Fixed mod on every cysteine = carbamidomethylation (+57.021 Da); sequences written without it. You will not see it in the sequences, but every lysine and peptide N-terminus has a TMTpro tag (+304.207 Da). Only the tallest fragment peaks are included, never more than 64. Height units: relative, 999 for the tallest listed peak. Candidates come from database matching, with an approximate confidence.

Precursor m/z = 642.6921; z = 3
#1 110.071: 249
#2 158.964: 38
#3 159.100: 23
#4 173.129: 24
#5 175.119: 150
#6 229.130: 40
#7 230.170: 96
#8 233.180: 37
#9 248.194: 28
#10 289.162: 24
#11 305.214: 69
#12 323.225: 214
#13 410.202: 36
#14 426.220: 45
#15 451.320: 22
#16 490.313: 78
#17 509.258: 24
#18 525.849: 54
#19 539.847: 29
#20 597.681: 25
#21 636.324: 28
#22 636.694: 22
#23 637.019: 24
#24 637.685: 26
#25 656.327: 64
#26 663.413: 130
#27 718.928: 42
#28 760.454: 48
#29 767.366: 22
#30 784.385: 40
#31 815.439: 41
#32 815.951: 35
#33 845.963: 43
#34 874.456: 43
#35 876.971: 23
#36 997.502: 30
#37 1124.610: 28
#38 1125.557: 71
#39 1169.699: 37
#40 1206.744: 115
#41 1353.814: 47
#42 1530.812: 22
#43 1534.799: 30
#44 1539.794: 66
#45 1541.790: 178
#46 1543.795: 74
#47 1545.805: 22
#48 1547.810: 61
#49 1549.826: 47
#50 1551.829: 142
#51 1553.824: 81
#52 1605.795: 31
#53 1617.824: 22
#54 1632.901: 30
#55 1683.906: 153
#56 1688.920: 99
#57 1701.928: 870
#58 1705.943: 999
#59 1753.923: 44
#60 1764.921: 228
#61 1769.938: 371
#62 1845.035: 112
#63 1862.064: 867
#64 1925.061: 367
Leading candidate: KQNVQFM(+15.99)HNR (90%)
PTMs: oxidation on M7 | Elemental formula: C71[13C]14H138N22[15N]4O22S | Intensity explained: 15% | Source protein: ubiquitinyl hydrolase 1 (Usp9x, A0A0G2K2C7) | Taxon: Rattus norvegicus
Peak assignments: Imm-H (110.071), y_1 (175.119), y_2 (289.162), cleaved tag (305.214), y_3 (426.220), b_3++ (490.313), y_4-CH4SO (509.258), b_4++ (539.847), p-H2O+++ (636.694), p-NH3+++ (637.019), y_5-CH4SO (656.327), y_6-CH4SO (784.385), y_8-CH4SO (997.502), y_9-CH4SO (1125.557), b_5 (1206.744), b_6 (1353.814)

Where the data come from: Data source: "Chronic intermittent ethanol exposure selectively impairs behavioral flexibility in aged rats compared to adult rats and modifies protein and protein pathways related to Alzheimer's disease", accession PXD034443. The biological source of the sample is Rattus norvegicus. Recorded for this sample: material: hippocampus; time: young adult (8 weeks old at start); tmt mix: ethanol gavage and water gavage rats; fraction: 15. Digestion protease: trypsin. MS used: Q Exactive HF.